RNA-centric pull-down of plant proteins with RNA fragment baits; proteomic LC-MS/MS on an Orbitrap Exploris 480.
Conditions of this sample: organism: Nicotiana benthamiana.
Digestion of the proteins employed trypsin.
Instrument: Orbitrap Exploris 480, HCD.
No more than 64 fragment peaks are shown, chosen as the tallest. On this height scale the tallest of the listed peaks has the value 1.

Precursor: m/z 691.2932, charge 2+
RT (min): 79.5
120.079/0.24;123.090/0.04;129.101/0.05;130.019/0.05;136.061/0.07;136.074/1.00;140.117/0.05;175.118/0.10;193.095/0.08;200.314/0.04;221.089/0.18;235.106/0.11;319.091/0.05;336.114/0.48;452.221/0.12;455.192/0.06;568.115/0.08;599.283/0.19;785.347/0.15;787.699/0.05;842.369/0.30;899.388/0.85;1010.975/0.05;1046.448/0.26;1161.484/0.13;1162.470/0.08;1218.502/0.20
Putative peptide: YGDFGGGEFGGYR 99%
Precursor mass error: -1.2 ppm
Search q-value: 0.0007
Precursor neutral mass: 1380.572 Da
Peak identities: imm Y 136.074, y9 899.388, b3 336.114, y8 842.369, y10 1046.448, imm F 120.079, y12 1218.502, y5 599.283, b2 221.089, y7 785.347, y11 1161.484, y4 452.221, y1 175.118, a2 193.095